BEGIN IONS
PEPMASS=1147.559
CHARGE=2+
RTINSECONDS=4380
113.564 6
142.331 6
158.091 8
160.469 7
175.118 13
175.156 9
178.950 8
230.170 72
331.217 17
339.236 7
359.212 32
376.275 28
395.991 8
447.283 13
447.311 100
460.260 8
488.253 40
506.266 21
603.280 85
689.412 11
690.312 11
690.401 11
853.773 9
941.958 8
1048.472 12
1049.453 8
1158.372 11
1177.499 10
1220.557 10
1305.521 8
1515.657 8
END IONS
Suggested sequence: [TMT6plex]-EEN[Deamidated]STEEQALEDQNAK[TMT6plex] - confident, 99%
Elemental formula: C88[13C]8H154N22[15N]2O40
Calculated monoisotopic mass: 2293.0963 Da
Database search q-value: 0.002
Protein match: Something about silencing protein 10 (UTP3, Q9NQZ2)
Taxon: Homo sapiens
Precursor neutral mass: 2293.103 Da
What each peak is: 230.170 -> intact tag; 331.217 -> a1; 359.212 -> b1; 376.275 -> y1; 447.311 -> y2; 460.260 -> a2; 488.253 -> b2; 603.280 -> b3; 689.412 -> y4; 690.312 -> b4; 1049.453 -> b7; 1177.499 -> b8

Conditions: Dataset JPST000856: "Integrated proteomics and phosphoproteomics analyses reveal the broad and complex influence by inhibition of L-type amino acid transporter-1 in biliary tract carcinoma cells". Sample species: Homo sapiens. Sample conditions: strain: KKU-213; material: biliary tract cancer cells; extract: whole proteome. Proteins were subjected to digestion with trypsin. The peptides were measured on Q Exactive.